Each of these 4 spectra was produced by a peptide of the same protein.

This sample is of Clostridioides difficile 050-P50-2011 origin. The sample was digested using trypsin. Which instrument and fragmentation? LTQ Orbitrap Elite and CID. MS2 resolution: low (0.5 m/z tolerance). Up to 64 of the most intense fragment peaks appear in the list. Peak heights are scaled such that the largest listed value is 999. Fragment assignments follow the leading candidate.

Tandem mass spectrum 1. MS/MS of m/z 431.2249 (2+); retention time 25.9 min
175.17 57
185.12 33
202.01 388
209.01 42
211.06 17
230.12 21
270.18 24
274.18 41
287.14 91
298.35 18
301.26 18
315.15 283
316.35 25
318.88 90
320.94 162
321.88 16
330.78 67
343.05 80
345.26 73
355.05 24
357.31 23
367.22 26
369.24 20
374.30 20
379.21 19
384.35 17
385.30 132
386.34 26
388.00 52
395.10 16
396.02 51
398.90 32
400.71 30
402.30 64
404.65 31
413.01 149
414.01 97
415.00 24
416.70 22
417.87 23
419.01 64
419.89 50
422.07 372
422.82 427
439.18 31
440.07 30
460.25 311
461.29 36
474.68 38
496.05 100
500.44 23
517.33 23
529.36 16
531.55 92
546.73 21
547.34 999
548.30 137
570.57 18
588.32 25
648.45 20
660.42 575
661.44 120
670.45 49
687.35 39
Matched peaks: 175.17 = y1, 185.12 = b2-NH3, 202.01 = b2, 274.18 = y2, 287.14 = a3, 315.15 = b3, 345.26 = y3, 385.30 = b4-NH3, 386.34 = b4-NH3 M+1, 402.30 = b4, 422.07 = precursor-H2O++, 460.25 = y4, 461.29 = y4 M+1, 517.33 = b5, 547.34 = y5, 548.30 = y5 M+1, 588.32 = b6, 660.42 = y6, 661.44 = y6 M+1, 687.35 = b7
Interpretation: SNISDAVR - 0.99

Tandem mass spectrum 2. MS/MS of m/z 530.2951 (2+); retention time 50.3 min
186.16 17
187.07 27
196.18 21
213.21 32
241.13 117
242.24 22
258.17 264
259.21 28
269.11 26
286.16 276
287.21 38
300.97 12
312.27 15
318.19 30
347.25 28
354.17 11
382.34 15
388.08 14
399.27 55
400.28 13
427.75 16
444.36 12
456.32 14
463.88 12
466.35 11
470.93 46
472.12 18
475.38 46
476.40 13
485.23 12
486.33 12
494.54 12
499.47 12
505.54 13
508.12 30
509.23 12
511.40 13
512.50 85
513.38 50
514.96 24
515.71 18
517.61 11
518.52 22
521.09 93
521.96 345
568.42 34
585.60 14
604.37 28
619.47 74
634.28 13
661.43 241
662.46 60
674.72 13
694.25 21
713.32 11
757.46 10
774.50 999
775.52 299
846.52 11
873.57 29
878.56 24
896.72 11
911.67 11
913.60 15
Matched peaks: 258.17 = a2, 286.16 = b2, 347.25 = y3, 399.27 = b3, 400.28 = b3 M+1, 475.38 = y4, 476.40 = y4 M+1, 521.09 = precursor-H2O++, 604.37 = y5, 661.43 = y6, 662.46 = y6 M+1, 774.50 = y7, 775.52 = y7 M+1, 873.57 = y8
Interpretation: WVLGEQSIK - 0.99

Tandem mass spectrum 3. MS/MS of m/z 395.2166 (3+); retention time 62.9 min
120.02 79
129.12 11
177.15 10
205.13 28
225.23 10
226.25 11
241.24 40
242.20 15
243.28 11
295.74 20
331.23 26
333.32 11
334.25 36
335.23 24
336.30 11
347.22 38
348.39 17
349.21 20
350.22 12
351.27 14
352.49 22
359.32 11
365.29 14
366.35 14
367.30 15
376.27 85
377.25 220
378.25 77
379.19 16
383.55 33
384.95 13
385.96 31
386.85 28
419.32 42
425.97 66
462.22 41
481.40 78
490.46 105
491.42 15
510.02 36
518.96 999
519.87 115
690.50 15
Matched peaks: 205.13 = b2, 334.25 = b3, 347.22 = y3, 352.49 = y6++, 419.32 = b7++, 425.97 = y7++, 462.22 = y4, 490.46 = y8++, 518.96 = y9++
Interpretation: FGEFLKDLSK - 0.99

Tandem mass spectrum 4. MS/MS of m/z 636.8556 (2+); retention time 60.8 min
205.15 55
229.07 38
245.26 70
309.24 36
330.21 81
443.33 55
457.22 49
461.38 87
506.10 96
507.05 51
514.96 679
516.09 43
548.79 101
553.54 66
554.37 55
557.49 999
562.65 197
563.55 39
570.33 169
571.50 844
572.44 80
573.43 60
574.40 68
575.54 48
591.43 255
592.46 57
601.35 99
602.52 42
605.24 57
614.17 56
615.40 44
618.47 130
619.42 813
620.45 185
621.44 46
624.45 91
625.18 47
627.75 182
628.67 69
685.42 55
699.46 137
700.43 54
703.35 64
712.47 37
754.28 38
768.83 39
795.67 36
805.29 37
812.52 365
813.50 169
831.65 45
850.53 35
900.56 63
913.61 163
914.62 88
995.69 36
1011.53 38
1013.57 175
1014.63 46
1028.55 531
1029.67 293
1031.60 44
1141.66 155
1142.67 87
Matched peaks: 245.26 = y2, 443.33 = y4-H2O, 461.38 = y4, 514.96 = b9++, 570.33 = b5, 571.50 = b10++ or y10-H2O++, 574.40 = y5, 627.75 = precursor-H2O++, 685.42 = y6-H2O, 699.46 = b6, 700.43 = b6 M+1, 812.52 = b7, 831.65 = y7, 913.61 = b8, 914.62 = b8 M+1, 1011.53 = b9-NH3, 1013.57 = y9-H2O, 1028.55 = b9, 1029.67 = b9 M+1, 1031.60 = y9, 1141.66 = b10
Interpretation: LKEAQEITDII - 0.99

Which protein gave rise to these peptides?
Chromosome partition protein Smc (smc, A0AB74R098).

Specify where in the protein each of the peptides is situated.
SNISDAVR (38-45), WVLGEQSIK (46-54), FGEFLKDLSK (1127-1136), LKEAQEITDII (1174-1184).

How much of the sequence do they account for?
3% (38 of 1184 residues).